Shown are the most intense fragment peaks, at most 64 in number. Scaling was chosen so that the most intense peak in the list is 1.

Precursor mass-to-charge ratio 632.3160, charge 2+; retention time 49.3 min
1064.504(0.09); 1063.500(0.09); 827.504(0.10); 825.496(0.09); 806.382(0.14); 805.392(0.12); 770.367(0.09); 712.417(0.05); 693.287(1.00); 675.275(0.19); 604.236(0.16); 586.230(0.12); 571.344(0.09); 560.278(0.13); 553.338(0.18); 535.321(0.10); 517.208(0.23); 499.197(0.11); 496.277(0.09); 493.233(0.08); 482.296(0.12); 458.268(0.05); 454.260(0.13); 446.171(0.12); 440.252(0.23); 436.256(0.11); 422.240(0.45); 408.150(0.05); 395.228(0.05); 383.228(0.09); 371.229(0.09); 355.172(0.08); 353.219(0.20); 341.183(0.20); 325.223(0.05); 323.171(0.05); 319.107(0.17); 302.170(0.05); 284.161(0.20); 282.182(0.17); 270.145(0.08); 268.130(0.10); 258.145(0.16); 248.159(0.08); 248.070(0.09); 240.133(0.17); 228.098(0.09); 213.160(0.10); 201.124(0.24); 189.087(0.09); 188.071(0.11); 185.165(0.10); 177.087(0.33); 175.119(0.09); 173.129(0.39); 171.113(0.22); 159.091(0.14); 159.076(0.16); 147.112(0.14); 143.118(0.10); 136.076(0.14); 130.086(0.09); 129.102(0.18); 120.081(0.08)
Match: VASISLPTSC(cam)ASA
Conf.: very high
Modified residues: carbamidomethylation on C10
Calculated mass: 1262.6177 Da
Mass error: -0.2 ppm
Intensity explained: 41%
Bond coverage: 6 of 12
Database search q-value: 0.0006
Precursor neutral mass: 1262.617 Da
Residues whose order the peaks leave open: V1-A2, S5-L6, P7-S9, C10-A11, S12-A13
Peak identities:
1064.504(0.09) = ?; 1063.500(0.09) = ?; 827.504(0.10) = ?; 825.496(0.09) = ?; 806.382(0.14) = ?; 805.392(0.12) = ?; 770.367(0.09) = ?; 712.417(0.05) = ?; 693.287(1.00) = y7; 675.275(0.19) = y7-H2O; 604.236(0.16) = internal-PTSC(cam)AS; 586.230(0.12) = ?; 571.344(0.09) = b6; 560.278(0.13) = ?; 553.338(0.18) = b6-H2O; 535.321(0.10) = ?; 517.208(0.23) = internal-PTSC(cam)A; 499.197(0.11) = ?; 496.277(0.09) = ?; 493.233(0.08) = ?; 482.296(0.12) = ?; 458.268(0.05) = ?; 454.260(0.13) = ?; 446.171(0.12) = internal-PTSC(cam); 440.252(0.23) = b5-H2O; 436.256(0.11) = ?; 422.240(0.45) = ?; 408.150(0.05) = y4; 395.228(0.05) = ?; 383.228(0.09) = ?; 371.229(0.09) = b4; 355.172(0.08) = ?; 353.219(0.20) = b4-H2O; 341.183(0.20) = ?; 325.223(0.05) = ?; 323.171(0.05) = ?; 319.107(0.17) = internal-SC(cam)A; 302.170(0.05) = ?; 284.161(0.20) = ?; 282.182(0.17) = ?; 270.145(0.08) = ?; 268.130(0.10) = ?; 258.145(0.16) = b3; 248.159(0.08) = ?; 248.070(0.09) = ?; 240.133(0.17) = b3-H2O; 228.098(0.09) = ?; 213.160(0.10) = ?; 201.124(0.24) = ?; 189.087(0.09) = ?; 188.071(0.11) = ?; 185.165(0.10) = ?; 177.087(0.33) = y2; 175.119(0.09) = ?; 173.129(0.39) = ?; 171.113(0.22) = b2; 159.091(0.14) = ?; 159.076(0.16) = y2-H2O; 147.112(0.14) = ?; 143.118(0.10) = a2; 136.076(0.14) = ?; 130.086(0.09) = ?; 129.102(0.18) = ?; 120.081(0.08) = ?

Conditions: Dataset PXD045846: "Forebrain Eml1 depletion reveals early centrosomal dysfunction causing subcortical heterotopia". Species: Mus musculus. The proteins underwent trypsin digestion. Run on Q Exactive, fragmented with HCD.